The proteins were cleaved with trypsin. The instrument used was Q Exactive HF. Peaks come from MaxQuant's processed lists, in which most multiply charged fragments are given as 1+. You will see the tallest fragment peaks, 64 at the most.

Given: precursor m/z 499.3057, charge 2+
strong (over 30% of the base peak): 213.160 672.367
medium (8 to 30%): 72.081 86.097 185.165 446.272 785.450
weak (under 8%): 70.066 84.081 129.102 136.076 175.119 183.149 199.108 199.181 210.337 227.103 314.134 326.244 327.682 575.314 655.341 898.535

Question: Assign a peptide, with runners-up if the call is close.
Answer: VLLPESLAR (0.99)

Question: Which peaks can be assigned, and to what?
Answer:
175.119  y1 +R
446.272  y4 +SLA
575.314  y5 +E
672.367  y6 +P
785.450  y7 +L
898.535  y8 +L
213.160  b2 +VL
326.244  b3 +L
655.341  y6-NH3
327.682  y6-H2O++
185.165  a2
199.108  internal-PE-CO
227.103  internal-PE
314.134  internal-PES
70.066  immonium P
72.081  immonium V
86.097  immonium L/I

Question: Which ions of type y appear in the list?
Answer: y1, y4, y5, y6, y7 and y8.

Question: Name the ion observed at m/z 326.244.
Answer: Identity of m/z 326.244: b3 - the first 3 residues (VLL), charge 1+.

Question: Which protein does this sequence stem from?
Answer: Putative Copper resistance D domain protein (NCAV_1576, A0A2K5ASY5), residues 145 to 153.

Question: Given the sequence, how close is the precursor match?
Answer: Against the calculated m/z of 499.3057, the error is +0.1 ppm.